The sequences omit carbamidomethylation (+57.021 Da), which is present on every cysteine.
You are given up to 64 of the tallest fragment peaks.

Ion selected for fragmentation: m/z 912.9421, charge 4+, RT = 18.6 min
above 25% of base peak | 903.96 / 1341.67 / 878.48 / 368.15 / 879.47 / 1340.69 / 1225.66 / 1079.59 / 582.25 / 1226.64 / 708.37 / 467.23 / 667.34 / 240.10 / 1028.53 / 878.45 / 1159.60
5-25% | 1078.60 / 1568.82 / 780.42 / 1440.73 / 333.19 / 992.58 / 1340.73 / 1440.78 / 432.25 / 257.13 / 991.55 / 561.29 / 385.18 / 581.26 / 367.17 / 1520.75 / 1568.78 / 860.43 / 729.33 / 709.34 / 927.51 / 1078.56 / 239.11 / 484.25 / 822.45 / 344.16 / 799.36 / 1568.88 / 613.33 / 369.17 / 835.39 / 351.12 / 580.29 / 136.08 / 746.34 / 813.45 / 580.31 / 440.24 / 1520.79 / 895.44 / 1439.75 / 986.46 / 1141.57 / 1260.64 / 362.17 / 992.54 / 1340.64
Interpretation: VGLTGGQVTSTSAYNSGYQAGEPYTMTFLSGTQFK
Assignment confidence: 90%
Chemical formula: C161H242N40O55S
Explained intensity: 14%
Species: Pseudomonas syringae
Neutral mass: 3647.739 Da
Fragment ions:
580.31 → y5
667.34 → y6
780.42 → y7
927.51 → y8
1028.53 → y9
580.29 → y10^2+
1260.64 → y11
1520.75 → y13
613.33 → b7
813.45 → b9
1159.60 → b13
1141.57 → b13-18
136.08 → immonium Y

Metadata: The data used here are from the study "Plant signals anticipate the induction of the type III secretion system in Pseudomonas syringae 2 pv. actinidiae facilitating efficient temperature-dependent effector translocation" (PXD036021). The sample was taken from Pseudomonas syringae. Culture supernatants concentrated (3 kDa), acetone precipitated, solubilized in urea/thiourea/CHAPS, trypsin digested; micro-LC C18, TripleTOF 5600+, DDA and DIA (SWATH) label-free. Recorded for this sample: material: culture supernatant (secretome); medium: hrp-inducing minimal medium (HIM). Cleaved with trypsin. Instrument of acquisition: TripleTOF 5600.